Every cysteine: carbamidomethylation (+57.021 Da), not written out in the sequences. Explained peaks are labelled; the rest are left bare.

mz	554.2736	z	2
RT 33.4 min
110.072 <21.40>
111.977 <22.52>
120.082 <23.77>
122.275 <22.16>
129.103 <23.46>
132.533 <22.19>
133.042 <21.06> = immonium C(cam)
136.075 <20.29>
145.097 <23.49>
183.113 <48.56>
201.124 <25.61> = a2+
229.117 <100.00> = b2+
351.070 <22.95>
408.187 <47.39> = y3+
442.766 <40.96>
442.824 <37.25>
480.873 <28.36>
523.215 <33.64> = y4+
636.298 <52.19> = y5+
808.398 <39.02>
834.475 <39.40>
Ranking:
- LDATAIDCTK, very strong
Calculated monoisotopic mass: 1106.5278 Da
From protein: Uncharacterized protein (HMPREF9195_00022, A0AA87TFW5)
Measured neutral mass: 1106.533 Da

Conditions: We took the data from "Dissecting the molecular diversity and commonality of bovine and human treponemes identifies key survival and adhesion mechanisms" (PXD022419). Sample details: material: cell pellet. The peptides come from proteins digested with trypsin. Data acquired on Q Exactive.